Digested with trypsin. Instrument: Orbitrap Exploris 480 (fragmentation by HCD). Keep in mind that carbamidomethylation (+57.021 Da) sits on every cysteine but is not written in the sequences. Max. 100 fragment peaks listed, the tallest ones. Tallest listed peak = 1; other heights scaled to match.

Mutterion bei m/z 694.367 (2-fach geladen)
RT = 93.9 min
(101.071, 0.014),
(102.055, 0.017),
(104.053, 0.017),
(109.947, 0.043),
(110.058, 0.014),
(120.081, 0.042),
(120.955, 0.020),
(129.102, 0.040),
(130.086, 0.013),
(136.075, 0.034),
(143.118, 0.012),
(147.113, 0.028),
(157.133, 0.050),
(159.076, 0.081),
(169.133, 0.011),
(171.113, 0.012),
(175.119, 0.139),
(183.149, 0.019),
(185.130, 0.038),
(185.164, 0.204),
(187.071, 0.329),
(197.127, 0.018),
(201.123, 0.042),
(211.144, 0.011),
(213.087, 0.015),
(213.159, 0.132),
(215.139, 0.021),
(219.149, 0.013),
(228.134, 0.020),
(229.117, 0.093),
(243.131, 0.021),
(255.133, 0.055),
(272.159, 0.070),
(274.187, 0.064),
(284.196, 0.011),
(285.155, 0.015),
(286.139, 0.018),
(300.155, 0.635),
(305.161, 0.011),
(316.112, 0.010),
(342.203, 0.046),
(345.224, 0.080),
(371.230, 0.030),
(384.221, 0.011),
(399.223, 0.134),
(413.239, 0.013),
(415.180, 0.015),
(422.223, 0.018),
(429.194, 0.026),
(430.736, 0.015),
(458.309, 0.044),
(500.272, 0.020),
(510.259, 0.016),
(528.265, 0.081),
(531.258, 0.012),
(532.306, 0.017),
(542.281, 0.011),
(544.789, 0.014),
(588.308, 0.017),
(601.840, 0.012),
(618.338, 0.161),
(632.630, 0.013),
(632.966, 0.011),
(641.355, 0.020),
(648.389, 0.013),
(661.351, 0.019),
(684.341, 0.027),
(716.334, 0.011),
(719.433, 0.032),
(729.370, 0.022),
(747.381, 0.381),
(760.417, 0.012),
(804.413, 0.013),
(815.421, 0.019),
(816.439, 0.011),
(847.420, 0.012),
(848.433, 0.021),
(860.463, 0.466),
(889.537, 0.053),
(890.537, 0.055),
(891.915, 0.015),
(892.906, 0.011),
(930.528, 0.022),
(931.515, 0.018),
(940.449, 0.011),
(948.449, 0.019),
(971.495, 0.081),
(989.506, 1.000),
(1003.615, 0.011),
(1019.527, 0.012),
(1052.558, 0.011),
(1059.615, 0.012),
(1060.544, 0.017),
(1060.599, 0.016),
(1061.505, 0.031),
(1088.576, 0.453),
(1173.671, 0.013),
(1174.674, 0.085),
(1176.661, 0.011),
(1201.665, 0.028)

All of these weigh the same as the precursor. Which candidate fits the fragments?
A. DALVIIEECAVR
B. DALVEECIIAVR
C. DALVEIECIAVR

Result: C, DALVEIECIAVR. Matched b and y ion counts: 10 for A, 14 for B and 17 for C.

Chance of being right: 0.99
Marked peaks:
102.055: Imm-E
143.118: internal AV-CO
159.076: a2
171.113: internal AV
175.119: y1
187.071: b2
201.123: internal VE-CO
215.139: internal EI-CO
229.117: internal VE
243.131: internal EI
272.159: a3
274.187: y2
284.196: internal ALV
300.155: b3
342.203: internal LVE
345.224: y3
371.230: a4
399.223: b4
413.239: internal ALVE
422.223: y7-NH3++
430.736: y7++
458.309: y4
500.272: a5
510.259: b5-H2O
528.265: b5
544.789: y9++
618.338: y5
641.355: b6
729.370: y6-H2O
747.381: y6
860.463: y7
971.495: y8-H2O
989.506: y8
1088.576: y9
1201.665: y10
Likely also present: VINGLGIAIISTSK, 2+, precursor 693.42. Ions: y1 147.113, b2 213.159, b4 384.221, y6 648.389, y7 719.433, y9 889.537